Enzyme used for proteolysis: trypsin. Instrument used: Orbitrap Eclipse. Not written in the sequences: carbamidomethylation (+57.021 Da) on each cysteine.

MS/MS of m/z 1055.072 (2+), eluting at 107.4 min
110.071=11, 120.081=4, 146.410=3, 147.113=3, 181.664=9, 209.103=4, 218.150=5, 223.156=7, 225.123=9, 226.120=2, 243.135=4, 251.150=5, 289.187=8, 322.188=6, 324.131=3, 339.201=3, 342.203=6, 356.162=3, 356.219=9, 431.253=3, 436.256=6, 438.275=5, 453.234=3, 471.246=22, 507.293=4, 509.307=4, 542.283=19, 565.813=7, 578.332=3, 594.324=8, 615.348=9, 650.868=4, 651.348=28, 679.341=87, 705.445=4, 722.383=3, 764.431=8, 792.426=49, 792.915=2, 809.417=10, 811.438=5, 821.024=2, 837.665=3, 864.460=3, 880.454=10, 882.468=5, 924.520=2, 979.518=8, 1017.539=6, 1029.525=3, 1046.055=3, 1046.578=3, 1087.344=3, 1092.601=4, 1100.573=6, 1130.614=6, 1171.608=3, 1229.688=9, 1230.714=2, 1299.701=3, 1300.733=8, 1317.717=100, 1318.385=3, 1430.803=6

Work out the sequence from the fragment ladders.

Given a precursor m/z of 1055.072 and a charge of 2+, the neutral mass equals 2108.129 Da.

The y-ion series, read from the C-terminus, with a start of 19.018 (water plus a proton):
y1 147.113: +128.095 = K
y2 218.150: +71.037 = A
y3 289.187: +71.037 = A
y4 436.256: +147.069 = F
y5 507.293: +71.037 = A
y6 594.324: +87.031 = S
y7 722.383: +128.059 = Q
y8 809.417: +87.034 = S
y9 880.454: +71.037 = A
y10 979.518: +99.064 = V
y11 1092.601: +113.083 = L/I
y13 1317.717: +225.116 = maybe P + Q; order not shown
y14 1430.803: +113.086 = L/I
Gap from the last y ion to MH+: 678.33 = an unread stretch

b series, read from the N-terminus, starting from a proton (1.007):
b2 243.135: +242.128 = maybe E + L/I, or K + N; order not shown
b3 356.219: +113.084 = L/I
b4 471.246: +115.027 = D
b5 542.283: +71.037 = A
b6 679.341: +137.058 = H
b7 792.426: +113.085 = L/I
b9 1017.539: +225.113 = maybe P + Q; order not shown
b10 1130.614: +113.075 = L/I
b11 1229.688: +99.074 = V
b12 1300.733: +71.045 = A

Reading, N- to C-terminus: {242.128}LDAHL{225.113}LVASQSAFAAK (unresolved stretches are given as masses). L is written for L/I.

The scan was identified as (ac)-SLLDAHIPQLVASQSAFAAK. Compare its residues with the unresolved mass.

The gap of 242.128 is (ac)-SL, calculated 242.127.
The gap of 225.113 is PQ, calculated 225.111.
Its calculated mass is 2108.127 Da, and the precursor gives 2108.129.

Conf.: 99%
Peak assignments:
- y13, 1317.717
- b6, 679.341
- b7, 792.426
- a6, 651.348
- b4, 471.246
- b5, 542.283
- immonium H, 110.071
- y9, 880.454
- y8, 809.417
- b3, 356.219
- b11, 1229.688
- b11(2+), 615.348
- b2-18, 225.123
- y6, 594.324
- a7, 764.431
- y3, 289.187
- b12, 1300.733
- y10, 979.518
- b10(2+), 565.813
- HI-28 internal, 223.156
- y14, 1430.803
- b10, 1130.614
- AHI internal, 322.188
- y4, 436.256
- b9, 1017.539
- LLD internal, 342.203
- y16-17(2+), 811.438
- y2, 218.150
- HI internal, 251.150
- b12(2+), 650.868
- y11, 1092.601
- b2, 243.135
- AH internal, 209.103
- y5, 507.293
- immonium F, 120.081
- PQLVA internal, 509.307
- b4-18, 453.234
- y7, 722.383
- IPQ internal, 339.201
- y13-18, 1299.701
- DAH internal, 324.131
- y1, 147.113
- PQ internal, 226.120